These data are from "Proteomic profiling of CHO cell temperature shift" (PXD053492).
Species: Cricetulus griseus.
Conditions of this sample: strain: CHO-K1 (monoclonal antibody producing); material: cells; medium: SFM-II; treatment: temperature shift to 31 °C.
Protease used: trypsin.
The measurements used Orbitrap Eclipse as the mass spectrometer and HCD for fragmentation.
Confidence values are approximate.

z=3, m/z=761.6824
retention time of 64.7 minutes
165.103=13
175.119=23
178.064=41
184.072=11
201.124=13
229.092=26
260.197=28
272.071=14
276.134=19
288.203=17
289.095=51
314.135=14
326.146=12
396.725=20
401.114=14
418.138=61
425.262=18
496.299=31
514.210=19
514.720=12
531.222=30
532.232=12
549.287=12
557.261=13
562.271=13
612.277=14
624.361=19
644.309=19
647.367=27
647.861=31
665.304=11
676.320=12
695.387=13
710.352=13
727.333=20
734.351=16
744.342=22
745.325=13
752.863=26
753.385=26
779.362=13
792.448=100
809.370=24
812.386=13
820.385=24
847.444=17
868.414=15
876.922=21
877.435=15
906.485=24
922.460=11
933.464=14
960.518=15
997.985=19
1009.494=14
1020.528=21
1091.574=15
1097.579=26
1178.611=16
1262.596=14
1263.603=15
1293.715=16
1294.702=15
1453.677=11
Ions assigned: {"792.448": "y7+", "418.138": "b3+", "289.095": "b2+", "496.299": "y4+", "531.222": "b4+", "229.092": "internal NN", "820.385": "y15++", "906.485": "y8+", "175.119": "y1+", "876.922": "y16++", "1020.528": "y9+", "396.725": "y7++", "727.333": "y13++", "624.361": "y5+", "997.985": "y18++", "644.309": "b5+", "425.262": "y3+", "288.203": "y2+", "1178.611": "y11+", "868.414": "y16-NH3++", "1091.574": "y10+", "272.071": "b2-NH3+", "933.464": "y17++", "401.114": "b3-NH3+", "812.386": "b7-H2O+", "201.124": "internal LS", "695.387": "y6+", "326.146": "internal NNP", "1453.677": "y13+"}
Possible identities:
  C[Carbamidomethyl]QEILSVDC[Carbamidomethyl]SANNPAQAHLR	highly likely
Mods: carbamidomethylation on C1 and carbamidomethylation on C9
Formula: C92H151N31O33S2
Precursor mass error: -12.2 ppm
Intensity explained: 53%
Bond coverage: 16 of 19
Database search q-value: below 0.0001
Protein match: Clusterin (Clu, G3HNJ3)
Protein positions: 303-322
Taxon: Cricetulus griseus
Precursor neutral mass: 2282.025 Da
Residues whose order the peaks leave open: C1-Q2, S6-V7, D8-C9